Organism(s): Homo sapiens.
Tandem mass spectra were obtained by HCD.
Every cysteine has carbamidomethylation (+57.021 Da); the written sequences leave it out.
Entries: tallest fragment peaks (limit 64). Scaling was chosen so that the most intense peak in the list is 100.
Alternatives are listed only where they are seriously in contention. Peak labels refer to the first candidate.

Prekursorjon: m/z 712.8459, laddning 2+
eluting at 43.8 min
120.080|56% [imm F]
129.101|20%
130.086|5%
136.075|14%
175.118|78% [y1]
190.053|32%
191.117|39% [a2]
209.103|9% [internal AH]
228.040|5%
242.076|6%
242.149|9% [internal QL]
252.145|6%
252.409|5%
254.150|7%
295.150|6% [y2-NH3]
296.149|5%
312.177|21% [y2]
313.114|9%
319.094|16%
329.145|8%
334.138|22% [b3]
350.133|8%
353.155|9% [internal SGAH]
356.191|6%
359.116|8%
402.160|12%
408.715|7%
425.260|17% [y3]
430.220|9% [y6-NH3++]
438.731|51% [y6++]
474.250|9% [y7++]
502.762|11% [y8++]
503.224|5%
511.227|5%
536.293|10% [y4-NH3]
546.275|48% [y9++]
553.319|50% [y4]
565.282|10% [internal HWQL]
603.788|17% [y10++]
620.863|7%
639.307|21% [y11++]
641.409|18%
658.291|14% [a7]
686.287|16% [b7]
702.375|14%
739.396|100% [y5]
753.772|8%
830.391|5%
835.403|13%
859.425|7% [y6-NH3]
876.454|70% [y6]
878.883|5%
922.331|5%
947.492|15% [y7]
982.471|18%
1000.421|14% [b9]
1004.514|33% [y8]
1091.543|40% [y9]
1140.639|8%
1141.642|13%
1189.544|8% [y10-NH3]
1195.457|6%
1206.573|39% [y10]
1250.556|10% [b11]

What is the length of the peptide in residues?
12 residues.

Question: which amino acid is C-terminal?
Residue: arginine (R).

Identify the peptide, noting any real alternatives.
1. FADSGAHWQLHR (99%)